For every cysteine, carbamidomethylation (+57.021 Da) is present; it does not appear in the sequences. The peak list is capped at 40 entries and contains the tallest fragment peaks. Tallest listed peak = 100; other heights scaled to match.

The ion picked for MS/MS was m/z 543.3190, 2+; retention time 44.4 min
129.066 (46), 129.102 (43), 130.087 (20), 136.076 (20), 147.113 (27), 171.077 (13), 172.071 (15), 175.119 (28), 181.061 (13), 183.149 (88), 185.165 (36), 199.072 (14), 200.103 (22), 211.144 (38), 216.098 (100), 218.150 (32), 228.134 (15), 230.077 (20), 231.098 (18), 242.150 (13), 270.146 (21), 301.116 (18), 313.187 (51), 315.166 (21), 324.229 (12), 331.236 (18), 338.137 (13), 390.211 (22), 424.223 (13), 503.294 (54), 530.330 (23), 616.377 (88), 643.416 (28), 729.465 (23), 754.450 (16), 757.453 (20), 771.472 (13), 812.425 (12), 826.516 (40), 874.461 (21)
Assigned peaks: y1 147.113 | y2 218.150 | y3 331.236 | y5 530.330 | y6 643.416 | y7 771.472 | b2 216.098 | b3 315.166 | y1-H2O 129.102 | y1-NH3 130.087 | y7-NH3 754.450 | b2-NH3 199.072 | int(QLA) 313.187
First choice: TNVQLAQLAK (near certain)
Modified residues: none
Chemical formula: C47H84N14O15
Explained intensity: 35%
Cleavages seen: 7 of 9
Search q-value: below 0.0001
Measured neutral mass: 1084.623 Da
Probably mixed in: EEPIIISQR, charge 2, m/z 542.80; its peaks: y1 175.119 | y3 390.211 | y4 503.294 | y5 616.377 | y6 729.465 | y7 826.516

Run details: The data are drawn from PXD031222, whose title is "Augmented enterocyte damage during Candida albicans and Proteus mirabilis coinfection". Species in the dataset: Candida albicans and Proteus mirabilis HI4320. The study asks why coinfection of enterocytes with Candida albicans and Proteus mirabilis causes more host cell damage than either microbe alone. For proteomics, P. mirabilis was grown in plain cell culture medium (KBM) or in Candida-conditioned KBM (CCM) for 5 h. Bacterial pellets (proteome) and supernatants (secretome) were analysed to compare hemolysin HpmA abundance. Conditions of this sample: strain: HI4320; medium: KBM cell culture medium; treatment: none (unconditioned medium); time: 5 h. The proteins underwent trypsin digestion. Measured on Q Exactive HF.